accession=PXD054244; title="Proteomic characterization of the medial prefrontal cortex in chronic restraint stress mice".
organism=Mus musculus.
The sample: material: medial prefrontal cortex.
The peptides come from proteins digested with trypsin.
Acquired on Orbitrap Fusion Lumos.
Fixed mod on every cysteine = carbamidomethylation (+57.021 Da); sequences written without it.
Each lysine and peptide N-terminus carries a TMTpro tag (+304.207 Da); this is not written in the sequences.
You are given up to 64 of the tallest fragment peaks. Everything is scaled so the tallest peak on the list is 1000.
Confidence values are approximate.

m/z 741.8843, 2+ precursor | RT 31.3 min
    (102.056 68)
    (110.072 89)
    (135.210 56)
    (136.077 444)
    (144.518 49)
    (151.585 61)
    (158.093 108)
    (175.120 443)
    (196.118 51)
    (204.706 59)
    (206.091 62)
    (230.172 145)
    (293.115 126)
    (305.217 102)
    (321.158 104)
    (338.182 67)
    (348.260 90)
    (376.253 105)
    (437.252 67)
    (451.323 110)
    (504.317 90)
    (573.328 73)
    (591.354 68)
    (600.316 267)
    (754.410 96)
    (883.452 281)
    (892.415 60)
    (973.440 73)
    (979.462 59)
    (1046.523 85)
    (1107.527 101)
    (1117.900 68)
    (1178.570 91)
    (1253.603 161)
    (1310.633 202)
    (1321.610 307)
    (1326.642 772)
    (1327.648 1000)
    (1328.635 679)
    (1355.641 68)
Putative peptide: AQSYEYVYR
Estimated confidence: 99%
Monoisotopic mass: 1481.7475 Da
Backbone bonds with an ion: 8 of 8
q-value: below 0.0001
Neutral mass: 1481.754 Da
Order not fixed by the main ion series: none
Marked peaks: 175.120 -> y1, 338.182 -> y2, 437.252 -> y3, 600.316 -> y4, 892.415 -> y6, 979.462 -> y7, 1107.527 -> y8, 376.253 -> b1, 504.317 -> b2, 754.410 -> b4, 883.452 -> b5, 1046.523 -> b6, 158.093 -> y1-NH3, 321.158 -> y2-NH3, 573.328 -> b3-H2O, 348.260 -> a1, 102.056 -> imm. E, 136.077 -> imm. Y, 305.217 -> whole tag